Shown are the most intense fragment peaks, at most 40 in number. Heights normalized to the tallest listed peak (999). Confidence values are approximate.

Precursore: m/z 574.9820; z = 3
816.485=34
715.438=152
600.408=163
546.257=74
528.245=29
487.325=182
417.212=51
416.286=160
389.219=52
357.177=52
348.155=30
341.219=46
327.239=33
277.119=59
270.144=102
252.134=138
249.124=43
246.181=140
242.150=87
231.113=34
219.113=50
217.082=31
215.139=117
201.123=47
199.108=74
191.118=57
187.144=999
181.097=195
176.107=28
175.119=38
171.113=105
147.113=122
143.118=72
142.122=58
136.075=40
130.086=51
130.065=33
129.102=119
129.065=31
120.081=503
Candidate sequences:
1. TIPTAFEFTDIAGIVK, 99%
Modifications: none
Chemical formula: C81H127N17O24
Calculated mass: 1721.9240 Da
Precursor error: +0.1 ppm
Share of listed intensity explained: 92%
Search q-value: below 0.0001
Protein: Ribosome-binding ATPase YchF (ychF, A0A0B6ALM3)
Protein's organism: Priestia megaterium
Observed mass: 1721.924 Da
Order taken from the database: T1-I2, P3-F8, G13-I14
Identified fragments:
F immonium 120.081
int(AG) 129.065
y1-H2O 129.102
y1-NH3 130.086
int(GI-CO) 143.118
y1 147.113
int(GI) 171.113
int(PT-H2O) 181.097
a2 187.144
int(AF-CO) 191.118
int(PT) 199.108
b2 215.139
int(TD) 217.082
int(AF) 219.113
int(FT-H2O) 231.113
int(IAG) 242.150
y2 246.181
int(FT) 249.124
int(PTA-H2O) 252.134
int(PTA) 270.144
int(FE) 277.119
int(AGIV) 341.219
int(AFE) 348.155
int(DIAG) 357.177
y4 416.286
int(PTAF) 417.212
y5 487.325
int(PTAFE) 546.257
y6 600.408
y7 715.438
y8 816.485

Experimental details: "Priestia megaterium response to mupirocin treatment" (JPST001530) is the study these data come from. Organism(s): Priestia megaterium NBRC 15308 = ATCC 14581. The sample: strain: NBRC 15308 (ATCC 14581). Cleavage enzyme: trypsin. Mass spectrometer: Q Exactive.